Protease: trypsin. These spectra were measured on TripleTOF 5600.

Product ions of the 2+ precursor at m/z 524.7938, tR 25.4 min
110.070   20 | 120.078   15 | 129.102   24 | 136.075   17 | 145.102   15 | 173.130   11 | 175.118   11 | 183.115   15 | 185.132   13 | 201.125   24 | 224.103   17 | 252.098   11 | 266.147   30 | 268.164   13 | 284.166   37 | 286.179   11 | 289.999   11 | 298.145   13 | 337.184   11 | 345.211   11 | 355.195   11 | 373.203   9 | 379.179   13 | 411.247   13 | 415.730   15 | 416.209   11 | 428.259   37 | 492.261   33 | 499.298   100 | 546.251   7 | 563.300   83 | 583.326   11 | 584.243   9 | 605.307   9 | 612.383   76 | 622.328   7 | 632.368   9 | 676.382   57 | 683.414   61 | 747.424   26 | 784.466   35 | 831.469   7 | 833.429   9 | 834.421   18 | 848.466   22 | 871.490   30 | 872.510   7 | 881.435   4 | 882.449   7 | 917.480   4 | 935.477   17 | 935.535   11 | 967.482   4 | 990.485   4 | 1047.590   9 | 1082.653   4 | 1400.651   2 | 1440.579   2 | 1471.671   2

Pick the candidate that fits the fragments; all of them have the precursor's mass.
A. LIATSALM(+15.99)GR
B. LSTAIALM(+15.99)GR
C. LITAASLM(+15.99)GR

(B)
Matched ions (b and y): 4 for A, 9 for B and 3 for C.

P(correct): 0.99
Explained peaks:
* 499.298 = y5-CH4SO
* 563.300 = y5
* 612.383 = y6-CH4SO
* 676.382 = y6
* 428.259 = y4-CH4SO
* 284.166 = b3-H2O
* 784.466 = y8-CH4SO
* 492.261 = y4
* 747.424 = y7
* 201.125 = b2
* 848.466 = y8
* 183.115 = b2-H2O
* 415.730 = y8-H2O^2
* 379.179 = y3
* 173.130 = a2
* 175.118 = y1
* 355.195 = b4-H2O
* 373.203 = b4
* 917.480 = y9-H2O